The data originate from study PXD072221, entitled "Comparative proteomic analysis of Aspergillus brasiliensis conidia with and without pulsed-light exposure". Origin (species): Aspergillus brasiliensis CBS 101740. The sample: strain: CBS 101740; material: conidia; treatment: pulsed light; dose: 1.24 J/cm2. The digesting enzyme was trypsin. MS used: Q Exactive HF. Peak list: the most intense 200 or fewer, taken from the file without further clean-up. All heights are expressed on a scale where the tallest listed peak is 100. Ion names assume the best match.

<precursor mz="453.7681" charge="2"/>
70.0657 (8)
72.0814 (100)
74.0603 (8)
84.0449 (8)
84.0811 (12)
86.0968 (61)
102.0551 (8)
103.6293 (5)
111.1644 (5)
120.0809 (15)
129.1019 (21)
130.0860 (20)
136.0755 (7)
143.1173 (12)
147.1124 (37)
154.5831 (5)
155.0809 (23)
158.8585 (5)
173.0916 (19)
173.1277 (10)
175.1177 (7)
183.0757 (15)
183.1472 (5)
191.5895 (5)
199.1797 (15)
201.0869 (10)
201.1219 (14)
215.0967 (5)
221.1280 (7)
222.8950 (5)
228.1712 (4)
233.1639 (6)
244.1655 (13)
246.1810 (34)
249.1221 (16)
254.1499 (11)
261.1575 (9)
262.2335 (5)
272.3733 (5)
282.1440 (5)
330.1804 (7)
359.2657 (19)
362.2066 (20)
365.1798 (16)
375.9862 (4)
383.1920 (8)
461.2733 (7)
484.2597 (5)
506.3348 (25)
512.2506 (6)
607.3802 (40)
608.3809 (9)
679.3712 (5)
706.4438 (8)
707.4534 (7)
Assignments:
y1 147.11
y2 246.18
y3 359.27
y4 506.33
y5 607.38
y6 706.44
b2 201.09
y1-H2O 129.10
y1-NH3 130.09
y2-H2O 228.17
b2-H2O 183.08
b3-H2O 282.14
b4-H2O 383.19
a1 102.06
a2 173.09
int(VT-CO) 173.13
int(VT) 201.12
int(TF-CO) 221.13
int(FL-CO) 233.16
int(TF) 249.12
int(FL) 261.16
int(TFL) 362.21
int(VTFL) 461.27
imm V 72.08
imm T 74.06
imm E-H2O 84.04
imm K-NH3 84.08
imm L/I 86.10
imm F 120.08
y5 M+1 608.38
y6 M+1 707.45
Potential peptides:
* EAVTFLVK - secure
Modifications: none | Elemental formula: C43H71N9O12 | Calculated monoisotopic mass: 905.5222 Da | Precursor mass error: -0.6 ppm | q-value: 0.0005 | Source protein: dihydrolipoyllysine-residue succinyltransferase (ASPBRDRAFT_114959, A0A1L9V3A7) | Residues whose order the peaks leave open: E1-A2